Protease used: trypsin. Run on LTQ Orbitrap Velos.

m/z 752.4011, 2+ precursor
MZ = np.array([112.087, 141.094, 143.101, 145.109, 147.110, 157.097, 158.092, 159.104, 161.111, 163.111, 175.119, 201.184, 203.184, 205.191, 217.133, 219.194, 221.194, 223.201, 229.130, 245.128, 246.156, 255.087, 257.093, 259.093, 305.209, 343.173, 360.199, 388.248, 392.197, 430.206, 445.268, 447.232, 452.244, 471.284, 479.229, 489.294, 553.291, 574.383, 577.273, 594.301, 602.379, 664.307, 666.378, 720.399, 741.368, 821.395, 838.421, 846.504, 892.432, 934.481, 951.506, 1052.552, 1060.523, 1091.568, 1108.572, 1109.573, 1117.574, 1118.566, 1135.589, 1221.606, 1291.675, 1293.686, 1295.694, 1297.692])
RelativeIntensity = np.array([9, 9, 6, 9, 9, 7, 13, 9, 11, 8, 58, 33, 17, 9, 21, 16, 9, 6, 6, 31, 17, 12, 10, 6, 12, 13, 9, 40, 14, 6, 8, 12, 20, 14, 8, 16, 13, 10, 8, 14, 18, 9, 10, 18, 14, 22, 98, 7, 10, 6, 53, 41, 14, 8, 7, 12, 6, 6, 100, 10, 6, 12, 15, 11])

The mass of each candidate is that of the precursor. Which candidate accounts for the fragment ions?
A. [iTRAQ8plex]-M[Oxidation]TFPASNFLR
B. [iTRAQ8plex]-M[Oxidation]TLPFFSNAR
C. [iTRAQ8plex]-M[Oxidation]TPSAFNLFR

The answer is B. Count of matched b and y ions: 5 for A, 12 for B and 5 for C.

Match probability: 99%
Annotated peaks: 112.087 -> immonium R-NH3, 158.092 -> y1-NH3, 175.119 -> y1, 217.133 -> int PF-CO, 229.130 -> y2-NH3, 245.128 -> int PF, 246.156 -> y2, 343.173 -> y3-NH3, 360.199 -> y3, 392.197 -> int PFF, 430.206 -> y4-NH3, 447.232 -> y4, 452.244 -> b1, 479.229 -> int PFFS, 489.294 -> b2-CH4SO, 553.291 -> b2, 577.273 -> y5-NH3, 594.301 -> y5, 602.379 -> b3-CH4SO, 664.307 -> int PFFSNA, 666.378 -> b3, 720.399 -> precursor-CH4SO^2+, 741.368 -> y6, 821.395 -> y7-NH3, 838.421 -> y7, 846.504 -> b5-CH4SO, 934.481 -> y8-NH3, 951.506 -> y8, 1052.552 -> y9